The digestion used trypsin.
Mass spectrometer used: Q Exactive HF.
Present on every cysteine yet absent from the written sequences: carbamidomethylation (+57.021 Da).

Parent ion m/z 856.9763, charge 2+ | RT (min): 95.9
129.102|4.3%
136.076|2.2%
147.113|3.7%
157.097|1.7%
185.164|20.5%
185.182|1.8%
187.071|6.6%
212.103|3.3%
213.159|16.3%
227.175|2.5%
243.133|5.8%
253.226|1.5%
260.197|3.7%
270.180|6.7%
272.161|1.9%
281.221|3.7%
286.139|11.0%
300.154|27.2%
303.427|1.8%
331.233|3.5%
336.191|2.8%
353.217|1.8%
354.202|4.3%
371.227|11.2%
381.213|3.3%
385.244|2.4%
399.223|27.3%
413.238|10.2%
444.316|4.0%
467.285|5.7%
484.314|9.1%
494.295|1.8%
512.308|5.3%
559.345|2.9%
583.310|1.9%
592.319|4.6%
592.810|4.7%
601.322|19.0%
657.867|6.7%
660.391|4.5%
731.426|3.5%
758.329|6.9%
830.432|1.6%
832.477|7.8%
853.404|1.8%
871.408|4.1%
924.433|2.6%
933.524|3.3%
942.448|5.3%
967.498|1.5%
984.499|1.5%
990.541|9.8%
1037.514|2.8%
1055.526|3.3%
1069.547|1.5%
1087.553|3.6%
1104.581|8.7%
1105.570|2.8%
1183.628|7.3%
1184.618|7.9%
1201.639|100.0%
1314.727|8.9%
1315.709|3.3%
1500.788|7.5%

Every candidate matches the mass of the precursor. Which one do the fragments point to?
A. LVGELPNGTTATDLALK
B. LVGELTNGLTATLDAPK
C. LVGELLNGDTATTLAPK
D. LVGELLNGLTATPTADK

The answer is A.

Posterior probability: 0.99
Peak identities:
y1	147.113
y2	260.197
y3	331.233
y4	444.316
y5	559.345
y6	660.391
y7	731.426
y8	832.477
y9	933.524
y10	990.541
y11	1104.581
y12	1201.639
y12^2	601.322
y13	1314.727
y13^2	657.867
y15	1500.788
b2	213.159
b3	270.180
b4	399.223
b5	512.308
y1-H2O	129.102
y11-NH3	1087.553
y12-H2O	1183.628
y12-NH3	1184.618
y12-H2O^2	592.319
y12-NH3^2	592.810
b4-H2O	381.213
b5-H2O	494.295
a2	185.164
a4	371.227
a5	484.314
int VG	157.097
int GE	187.071
int PN	212.103
int EL	243.133
int VGE	286.139
int GEL	300.154
int DLAL	413.238